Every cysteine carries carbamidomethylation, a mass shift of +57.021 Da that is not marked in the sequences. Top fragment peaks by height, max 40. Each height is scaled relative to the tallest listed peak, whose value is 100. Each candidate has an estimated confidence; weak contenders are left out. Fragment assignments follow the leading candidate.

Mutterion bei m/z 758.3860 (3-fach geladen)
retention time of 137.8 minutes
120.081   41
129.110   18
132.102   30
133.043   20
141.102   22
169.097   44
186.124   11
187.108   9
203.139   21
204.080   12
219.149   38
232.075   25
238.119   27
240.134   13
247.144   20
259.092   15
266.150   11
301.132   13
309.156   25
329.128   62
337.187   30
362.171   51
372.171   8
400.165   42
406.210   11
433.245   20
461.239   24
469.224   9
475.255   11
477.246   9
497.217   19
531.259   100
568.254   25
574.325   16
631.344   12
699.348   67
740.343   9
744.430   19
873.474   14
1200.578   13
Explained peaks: 132.102 -> y1 +L | 203.139 -> y2 +A | 531.259 -> y5 +PAC | 699.348 -> y7 +PA | 247.144 -> b2 +FV | 362.171 -> b3 +D | 461.239 -> b4 +V | 574.325 -> b5 +L | 631.344 -> b6 +G | 744.430 -> b7 +L | 873.474 -> b8 +E | 1200.578 -> b11-H2O | 219.149 -> a2 | 433.245 -> a4 | 141.102 -> internal-PA-CO | 169.097 -> internal-PA | 187.108 -> internal-SV | 204.080 -> internal-AC-CO | 232.075 -> internal-AC | 240.134 -> internal-APA | 259.092 -> internal-EE | 266.150 -> internal-PAP | 329.128 -> internal-PAC | 337.187 -> internal-PAPA | 400.165 -> internal-APAC | 497.217 -> internal-PAPAC | 568.254 -> internal-PAPACA | 120.081 -> immonium F | 133.043 -> immonium C(cam)
Candidate: FVDVLGLEEESLGSVPAPACAL (near certain)
Formula: C101H161N23O34S
Calculated monoisotopic mass: 2272.1297 Da
Share of listed intensity explained: 85%
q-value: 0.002
Taxon: Homo sapiens
Neutral mass: 2272.136 Da
Peptide ends: one end was not made by the enzyme
Order not fixed by the main ion series: F1-V2, E9-V15, P16-A17, P18-C20

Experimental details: In terms of species, the sample is from Homo sapiens. Recorded for this sample: material: brain tissue, entorhinal cortex; clinical group: Alzheimer's disease (Braak stage III-IV); extract: NAS-d3 chemical acetylation, unenriched peptides (global proteome and acetylome). Proteins were subjected to digestion with trypsin. Instrument: Q Exactive HF; fragmentation: HCD.